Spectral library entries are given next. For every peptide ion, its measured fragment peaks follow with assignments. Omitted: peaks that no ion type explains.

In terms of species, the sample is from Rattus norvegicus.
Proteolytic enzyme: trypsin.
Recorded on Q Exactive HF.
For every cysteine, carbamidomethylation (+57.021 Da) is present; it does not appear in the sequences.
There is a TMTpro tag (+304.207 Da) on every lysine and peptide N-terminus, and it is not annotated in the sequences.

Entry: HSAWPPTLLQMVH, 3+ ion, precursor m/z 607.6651
110.0712|66.5 immonium H
156.0768|77.6 y1
159.0917|84.2 immonium W
221.6403|17.7 b1 2+
305.2145|25.2 tag ion
442.2735|31.2 b1
511.2952|34.3 b2-H2O
518.2845|14.7 y9 2+
529.3054|65.6 b2
553.3346|18.3 internal PTLLQ
572.3473|26.8 a3
582.3322|36.3 b3-H2O
600.3433|100.0 b3
650.3884|22.9 internal PPTLLQ
684.3748|15.4 internal PTLLQM
740.4140|19.7 y6
758.4272|44.6 a4
786.4220|50.7 b4
883.4757|16.2 b5
938.5142|42.3 y8
1035.5647|23.7 y9
Confidence in the match: very strong, 99%